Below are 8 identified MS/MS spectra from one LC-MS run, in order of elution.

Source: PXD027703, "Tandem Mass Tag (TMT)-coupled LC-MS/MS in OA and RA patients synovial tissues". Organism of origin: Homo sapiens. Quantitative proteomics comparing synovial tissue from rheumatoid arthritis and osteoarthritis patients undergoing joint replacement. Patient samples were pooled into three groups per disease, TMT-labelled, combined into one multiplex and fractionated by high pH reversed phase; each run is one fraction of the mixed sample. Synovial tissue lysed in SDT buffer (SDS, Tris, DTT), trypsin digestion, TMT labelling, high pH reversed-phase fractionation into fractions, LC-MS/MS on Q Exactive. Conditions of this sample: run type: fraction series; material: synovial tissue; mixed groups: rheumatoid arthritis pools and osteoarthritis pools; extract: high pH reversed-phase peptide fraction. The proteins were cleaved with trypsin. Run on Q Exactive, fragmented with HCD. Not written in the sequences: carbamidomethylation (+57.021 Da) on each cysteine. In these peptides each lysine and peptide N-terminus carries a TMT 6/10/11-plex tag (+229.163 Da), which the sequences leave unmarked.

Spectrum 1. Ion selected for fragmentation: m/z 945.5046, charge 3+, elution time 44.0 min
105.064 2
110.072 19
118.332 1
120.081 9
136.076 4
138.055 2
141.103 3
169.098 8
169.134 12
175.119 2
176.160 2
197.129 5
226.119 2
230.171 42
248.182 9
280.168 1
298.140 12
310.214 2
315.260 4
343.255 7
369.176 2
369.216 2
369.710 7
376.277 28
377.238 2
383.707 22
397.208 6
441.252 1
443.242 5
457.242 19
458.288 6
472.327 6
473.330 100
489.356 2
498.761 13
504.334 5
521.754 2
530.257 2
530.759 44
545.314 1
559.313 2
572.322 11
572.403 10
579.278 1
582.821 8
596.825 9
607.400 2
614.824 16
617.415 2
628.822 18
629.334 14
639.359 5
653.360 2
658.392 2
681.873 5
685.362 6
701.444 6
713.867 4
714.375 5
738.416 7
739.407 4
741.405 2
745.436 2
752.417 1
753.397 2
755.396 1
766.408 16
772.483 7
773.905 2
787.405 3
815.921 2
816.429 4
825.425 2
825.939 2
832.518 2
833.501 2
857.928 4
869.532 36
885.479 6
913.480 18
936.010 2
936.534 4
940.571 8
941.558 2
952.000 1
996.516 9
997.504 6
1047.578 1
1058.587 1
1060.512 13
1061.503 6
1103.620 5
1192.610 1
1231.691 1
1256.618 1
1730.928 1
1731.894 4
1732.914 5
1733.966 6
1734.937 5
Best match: LNDGHFM[Oxidation]PVLGFGTYAPAEVPK, almost certain, 99%
Matched peaks: 473.330 = y2+; 530.759 = b7++; 230.171 = intact tag; 869.532 = y6+; 376.277 = y1+; 383.707 = b5++; 457.242 = b6++; 110.072 = imm(H); 913.480 = b6+; 628.822 = b9++; 766.408 = b5+; 1060.512 = b7+; 298.140 = PAE internal; 169.134 = PV-CO internal; 572.322 = b3+; 572.403 = y3+; 996.516 = b7-CH4SO+; 120.081 = imm(F); 169.098 = AP internal; 940.571 = y7+; 738.416 = a5+; 772.483 = y5+; 343.255 = b1+; 701.444 = y4+; 685.362 = b10++; 885.479 = a6+; 397.208 = PAEV internal; 197.129 = PV internal; 1103.620 = y8+; 714.375 = b11++ 13C; 136.076 = imm(Y); 1731.894 = b14+; 713.867 = b11++; 315.260 = a1+; 857.928 = b14-NH3++; 787.405 = b12++; 141.103 = AP-CO internal; 310.214 = PVL internal; 521.754 = b7-H2O++; 815.921 = b13++; 369.176 = APAE internal; 1256.618 = b9+; 579.278 = b8++

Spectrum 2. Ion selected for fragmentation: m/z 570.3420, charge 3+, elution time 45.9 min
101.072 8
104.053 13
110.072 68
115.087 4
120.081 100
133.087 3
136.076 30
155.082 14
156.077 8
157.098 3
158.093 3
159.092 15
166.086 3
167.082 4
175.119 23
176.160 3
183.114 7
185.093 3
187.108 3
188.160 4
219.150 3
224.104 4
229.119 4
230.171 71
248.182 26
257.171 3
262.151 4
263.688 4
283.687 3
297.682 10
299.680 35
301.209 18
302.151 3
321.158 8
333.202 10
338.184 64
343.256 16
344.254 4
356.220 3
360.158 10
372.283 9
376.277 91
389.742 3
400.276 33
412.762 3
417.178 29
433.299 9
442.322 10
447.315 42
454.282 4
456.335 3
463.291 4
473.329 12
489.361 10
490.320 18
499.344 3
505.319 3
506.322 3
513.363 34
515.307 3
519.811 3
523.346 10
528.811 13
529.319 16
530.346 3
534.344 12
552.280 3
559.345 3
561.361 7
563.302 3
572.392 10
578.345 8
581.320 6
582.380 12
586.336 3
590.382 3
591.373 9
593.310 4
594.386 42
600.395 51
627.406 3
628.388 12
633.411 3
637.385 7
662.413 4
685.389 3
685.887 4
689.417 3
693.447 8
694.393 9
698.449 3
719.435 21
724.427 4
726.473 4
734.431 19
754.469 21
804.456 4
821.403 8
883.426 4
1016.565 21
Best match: AVISPGFDVFAK, almost certain, 99%
Matched peaks: 120.081 = imm(F); 376.277 = y1+; 230.171 = intact tag; 600.395 = b4+; 447.315 = y2+; 594.386 = y3+; 513.363 = b3+; 400.276 = b2+; 417.178 = PGFD internal; 754.469 = b6+; 1016.565 = b8+; 301.209 = b1+; 582.380 = b4-H2O+; 372.283 = a2+; 693.447 = y4+; 726.473 = a6+; 302.151 = PGF internal

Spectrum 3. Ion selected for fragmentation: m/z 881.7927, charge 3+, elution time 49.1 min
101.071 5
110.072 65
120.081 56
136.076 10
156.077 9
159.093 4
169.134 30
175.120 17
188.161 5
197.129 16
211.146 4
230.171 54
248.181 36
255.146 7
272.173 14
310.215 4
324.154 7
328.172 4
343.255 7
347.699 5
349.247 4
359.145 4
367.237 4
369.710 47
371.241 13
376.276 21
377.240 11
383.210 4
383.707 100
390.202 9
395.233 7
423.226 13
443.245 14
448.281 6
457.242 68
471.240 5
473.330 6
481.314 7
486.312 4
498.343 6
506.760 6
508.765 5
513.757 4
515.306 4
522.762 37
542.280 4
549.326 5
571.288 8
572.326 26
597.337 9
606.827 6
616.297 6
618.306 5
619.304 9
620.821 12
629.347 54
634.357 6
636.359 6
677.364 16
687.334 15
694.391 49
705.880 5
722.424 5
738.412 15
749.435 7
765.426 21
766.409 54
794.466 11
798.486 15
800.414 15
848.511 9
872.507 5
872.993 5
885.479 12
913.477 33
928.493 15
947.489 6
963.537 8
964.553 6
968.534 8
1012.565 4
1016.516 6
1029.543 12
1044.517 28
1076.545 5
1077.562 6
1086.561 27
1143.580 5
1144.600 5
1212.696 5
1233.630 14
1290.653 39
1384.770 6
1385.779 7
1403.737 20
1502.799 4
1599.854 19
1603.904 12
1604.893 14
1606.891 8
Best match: LNDGHFMPVLGFGTYAPPEVPR, almost certain, 99%
Matched peaks: 383.707 = b5++; 457.242 = b6++; 110.072 = imm(H); 120.081 = imm(F); 230.171 = intact tag; 766.409 = b5+; 629.347 = b4+; 694.391 = y6+; 1290.653 = y12+; 522.762 = b7++; 913.477 = b6+; 169.134 = PV-CO internal; 1044.517 = b7+; 1086.561 = y10+; 572.326 = b3+; 765.426 = y7+; 1403.737 = y13+; 1599.854 = y15+; 175.120 = y1+; 677.364 = b10++; 197.129 = PV internal; 928.493 = y8+; 738.412 = a5+; 272.173 = y2+; 1233.630 = y11+; 423.226 = PPEV internal; 371.241 = y3+; 885.479 = a6+; 1029.543 = y9+; 620.821 = b9++; 136.076 = imm(Y); 597.337 = y5+; 571.288 = b8++; 324.154 = PPE internal; 255.146 = y2-NH3+; 343.255 = b1+; 506.760 = y9-NH3++; 1016.516 = a7+; 347.699 = y6++; 705.880 = b11++; 1502.799 = y14+; 367.237 = PVLG internal; 328.172 = MPV internal; 513.757 = b7-H2O++; 310.215 = PVL internal
Likely also present: FATSLVDNSVPLLR [z=2] - 498.343 = y4+; 549.326 = b3+; 636.359 = b4+; 798.486 = y7+; 848.511 = b6+; 963.537 = b7+; 1212.696 = y11+

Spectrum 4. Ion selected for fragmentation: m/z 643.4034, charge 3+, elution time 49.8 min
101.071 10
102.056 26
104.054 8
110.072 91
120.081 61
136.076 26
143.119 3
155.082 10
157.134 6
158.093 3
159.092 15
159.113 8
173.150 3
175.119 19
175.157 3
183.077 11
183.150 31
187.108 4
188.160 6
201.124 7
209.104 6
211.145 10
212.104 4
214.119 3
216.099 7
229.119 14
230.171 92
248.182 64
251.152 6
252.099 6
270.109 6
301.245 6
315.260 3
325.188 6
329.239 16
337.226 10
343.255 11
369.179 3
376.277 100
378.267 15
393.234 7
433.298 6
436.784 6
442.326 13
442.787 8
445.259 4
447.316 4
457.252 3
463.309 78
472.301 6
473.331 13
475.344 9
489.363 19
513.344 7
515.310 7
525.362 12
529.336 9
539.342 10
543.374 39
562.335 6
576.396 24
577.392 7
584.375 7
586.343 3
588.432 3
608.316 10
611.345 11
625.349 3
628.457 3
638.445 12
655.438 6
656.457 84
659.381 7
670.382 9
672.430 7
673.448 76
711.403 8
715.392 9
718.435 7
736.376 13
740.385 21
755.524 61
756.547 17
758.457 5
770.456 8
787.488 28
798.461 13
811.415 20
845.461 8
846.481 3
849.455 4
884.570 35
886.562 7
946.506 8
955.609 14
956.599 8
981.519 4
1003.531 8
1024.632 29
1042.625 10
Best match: VLTIVEASVNPISK, almost certain, 99%
Matched peaks: 376.277 = y1+; 230.171 = intact tag; 656.457 = b4+; 463.309 = y2+; 673.448 = y4+; 755.524 = b5+; 543.374 = b3+; 884.570 = b6+; 183.150 = PI-CO internal; 1024.632 = b8-H2O+; 787.488 = y5+; 102.056 = imm(E); 576.396 = y3+; 329.239 = b1+; 955.609 = b7+; 229.119 = VE internal; 442.326 = b2+; 638.445 = b4-H2O+; 525.362 = b3-H2O+; 337.226 = y4++; 1042.625 = b8+; 211.145 = PI internal; 770.456 = y5-NH3+; 159.113 = SV-CO internal; 201.124 = IS internal; 886.562 = y6+; 655.438 = y4-H2O+; 301.245 = a1+; 325.188 = NPI internal; 187.108 = SV internal; 212.104 = NP internal; 214.119 = VN internal

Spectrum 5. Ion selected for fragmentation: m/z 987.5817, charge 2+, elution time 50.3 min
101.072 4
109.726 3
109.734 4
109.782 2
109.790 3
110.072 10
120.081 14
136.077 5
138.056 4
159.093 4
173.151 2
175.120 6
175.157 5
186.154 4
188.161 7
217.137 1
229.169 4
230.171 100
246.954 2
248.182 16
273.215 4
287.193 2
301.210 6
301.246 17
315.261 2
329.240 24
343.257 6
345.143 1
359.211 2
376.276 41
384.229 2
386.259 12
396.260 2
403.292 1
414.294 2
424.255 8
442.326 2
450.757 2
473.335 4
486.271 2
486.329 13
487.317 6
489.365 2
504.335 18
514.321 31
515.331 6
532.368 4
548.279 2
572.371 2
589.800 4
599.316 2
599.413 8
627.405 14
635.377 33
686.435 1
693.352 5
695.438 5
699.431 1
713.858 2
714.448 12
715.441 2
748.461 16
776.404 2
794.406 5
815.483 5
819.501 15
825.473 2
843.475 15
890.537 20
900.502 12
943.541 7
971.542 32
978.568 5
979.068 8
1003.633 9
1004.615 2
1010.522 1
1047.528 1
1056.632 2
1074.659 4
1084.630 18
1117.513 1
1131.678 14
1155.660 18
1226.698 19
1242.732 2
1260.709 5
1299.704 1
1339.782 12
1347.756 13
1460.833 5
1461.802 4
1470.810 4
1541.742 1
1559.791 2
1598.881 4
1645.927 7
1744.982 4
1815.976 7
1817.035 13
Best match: VGQLSEGAIAAIMQK, almost certain, 99%
Matched peaks: 230.171 = intact tag; 376.276 = y1+; 635.377 = y3+; 971.542 = b8+; 514.321 = b3+; 329.240 = b1+; 890.537 = y6+; 1226.698 = b11+; 504.335 = y2+; 1155.660 = b10+; 1084.630 = b9+; 301.246 = a1+; 748.461 = y4+; 843.475 = b6+; 819.501 = y5+; 627.405 = b4+; 1131.678 = y9+; 1347.756 = y11+; 486.329 = a3+; 900.502 = b7+; 1339.782 = b12+; 386.259 = b2+; 599.413 = a4+; 979.068 = parent-NH3++; 1645.927 = y14+; 943.541 = a8+; 815.483 = a6+; 1460.833 = y12+; 978.568 = parent-H2O++; 1074.659 = y8+; 101.072 = imm(Q); 1598.881 = b14+; 1056.632 = a9+; 825.473 = b6-H2O+; 345.143 = SEGA internal

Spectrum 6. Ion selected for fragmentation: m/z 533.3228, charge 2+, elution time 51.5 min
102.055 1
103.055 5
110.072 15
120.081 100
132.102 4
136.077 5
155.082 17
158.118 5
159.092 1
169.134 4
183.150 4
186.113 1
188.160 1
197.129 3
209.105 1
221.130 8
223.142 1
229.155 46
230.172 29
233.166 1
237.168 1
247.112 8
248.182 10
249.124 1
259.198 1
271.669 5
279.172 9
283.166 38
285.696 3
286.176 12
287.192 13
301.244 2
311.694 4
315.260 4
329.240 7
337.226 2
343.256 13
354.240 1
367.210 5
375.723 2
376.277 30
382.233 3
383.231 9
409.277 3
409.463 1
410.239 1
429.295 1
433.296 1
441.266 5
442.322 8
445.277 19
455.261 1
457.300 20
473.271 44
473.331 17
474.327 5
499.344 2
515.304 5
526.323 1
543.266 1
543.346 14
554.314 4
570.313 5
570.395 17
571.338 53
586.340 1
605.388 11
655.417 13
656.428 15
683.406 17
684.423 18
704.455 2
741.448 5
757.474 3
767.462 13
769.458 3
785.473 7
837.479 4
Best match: GWPLPGPL, almost certain, 99%
Matched peaks: 229.155 = y2+; 473.271 = b2+; 230.172 = intact tag; 445.277 = a2+; 683.406 = b4+; 287.192 = b1+; 655.417 = a4+; 286.176 = y3+; 383.231 = y4+; 570.313 = b3+; 837.479 = b6+; 132.102 = y1+; 455.261 = b2-H2O+; 259.198 = a1+; 159.092 = imm(W)

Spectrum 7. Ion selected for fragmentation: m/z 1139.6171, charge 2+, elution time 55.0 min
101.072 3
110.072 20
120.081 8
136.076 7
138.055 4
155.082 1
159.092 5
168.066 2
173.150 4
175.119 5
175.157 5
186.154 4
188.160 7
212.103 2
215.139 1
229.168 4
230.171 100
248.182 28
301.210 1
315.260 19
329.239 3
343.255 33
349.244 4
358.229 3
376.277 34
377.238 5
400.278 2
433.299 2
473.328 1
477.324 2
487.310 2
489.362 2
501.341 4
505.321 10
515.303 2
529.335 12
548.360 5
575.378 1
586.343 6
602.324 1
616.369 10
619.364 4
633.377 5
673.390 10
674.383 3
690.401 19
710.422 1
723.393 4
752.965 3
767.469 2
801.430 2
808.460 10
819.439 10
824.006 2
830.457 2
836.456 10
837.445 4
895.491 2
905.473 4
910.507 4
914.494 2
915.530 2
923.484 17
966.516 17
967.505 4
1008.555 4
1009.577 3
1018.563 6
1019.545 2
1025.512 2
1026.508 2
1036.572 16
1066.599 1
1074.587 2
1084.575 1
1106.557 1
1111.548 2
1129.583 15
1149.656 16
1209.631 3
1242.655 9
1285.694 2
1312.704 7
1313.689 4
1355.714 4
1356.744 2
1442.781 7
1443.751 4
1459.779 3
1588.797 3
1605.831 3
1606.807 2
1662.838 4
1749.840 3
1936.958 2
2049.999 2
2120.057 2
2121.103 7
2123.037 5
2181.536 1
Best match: LWSGYSLLYFEGQEK, almost certain, 99%
Matched peaks: 230.171 = intact tag; 376.277 = y1+; 343.255 = b1+; 690.401 = y4+; 315.260 = a1+; 923.484 = b6+; 966.516 = y6+; 1149.656 = b8+; 1036.572 = b7+; 1129.583 = y7+; 529.335 = b2+; 819.439 = y5+; 616.369 = b3+; 673.390 = b4+; 836.456 = b5+; 505.321 = y2+; 808.460 = a5+; 1242.655 = y8+; 120.081 = imm(F); 1442.781 = y10+; 1312.704 = b9+; 136.076 = imm(Y); 1018.563 = b7-H2O+; 633.377 = y3+; 159.092 = imm(W); 501.341 = a2+; 905.473 = b6-H2O+; 1662.838 = y12+; 101.072 = imm(Q); 1605.831 = y11+; 1459.779 = b10+; 1111.548 = y7-H2O+; 895.491 = a6+; 487.310 = y2-H2O+; 801.430 = y5-H2O+

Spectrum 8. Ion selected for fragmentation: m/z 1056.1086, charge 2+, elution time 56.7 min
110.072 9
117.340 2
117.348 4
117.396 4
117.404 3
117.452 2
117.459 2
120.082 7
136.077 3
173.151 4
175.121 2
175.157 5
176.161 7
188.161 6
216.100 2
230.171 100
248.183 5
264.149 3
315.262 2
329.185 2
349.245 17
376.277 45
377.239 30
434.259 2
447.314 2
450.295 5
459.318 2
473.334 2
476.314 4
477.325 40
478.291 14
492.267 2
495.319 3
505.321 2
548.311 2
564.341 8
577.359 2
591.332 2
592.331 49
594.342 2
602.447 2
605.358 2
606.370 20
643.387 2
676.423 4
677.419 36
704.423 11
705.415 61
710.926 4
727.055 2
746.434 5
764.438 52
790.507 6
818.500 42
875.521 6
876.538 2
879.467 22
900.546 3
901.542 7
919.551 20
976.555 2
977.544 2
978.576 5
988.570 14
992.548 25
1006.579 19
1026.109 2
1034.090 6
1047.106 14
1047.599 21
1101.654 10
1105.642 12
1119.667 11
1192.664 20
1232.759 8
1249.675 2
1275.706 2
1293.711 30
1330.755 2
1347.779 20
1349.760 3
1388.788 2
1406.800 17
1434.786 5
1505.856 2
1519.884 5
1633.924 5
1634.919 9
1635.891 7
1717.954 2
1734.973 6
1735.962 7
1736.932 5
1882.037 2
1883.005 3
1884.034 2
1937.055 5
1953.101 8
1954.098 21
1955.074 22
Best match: FTNLLTSILDSAETK, almost certain, 99%
Matched peaks: 230.171 = intact tag; 705.415 = b4+; 764.438 = y5+; 592.331 = b3+; 376.277 = y1+; 818.500 = b5+; 477.325 = y2+; 677.419 = a4+; 377.239 = b1+; 1293.711 = y10+; 992.548 = y7+; 879.467 = y6+; 1047.599 = parent-NH3++; 919.551 = b6+; 1192.664 = y9+; 1347.779 = b10+; 606.370 = y3+; 1006.579 = b7+; 1406.800 = y11+; 349.245 = a1+; 478.291 = b2+; 988.570 = b7-H2O+; 1047.106 = parent-H2O++; 1105.642 = y8+; 1119.667 = b8+; 1101.654 = b8-H2O+; 1634.919 = y13+ 13C; 1232.759 = b9+; 564.341 = a3+; 120.082 = imm(F); 1735.962 = y14+ 13C; 901.542 = b6-H2O+; 790.507 = a5+; 1734.973 = y14+; 450.295 = a2+; 1519.884 = y12+; 1633.924 = y13+; 746.434 = y5-H2O+; 216.100 = TN internal; 329.185 = TNL internal; 1275.706 = y10-H2O+; 1330.755 = b10-NH3+; 1505.856 = b12+; 459.318 = y2-H2O+; 1388.788 = y11-H2O+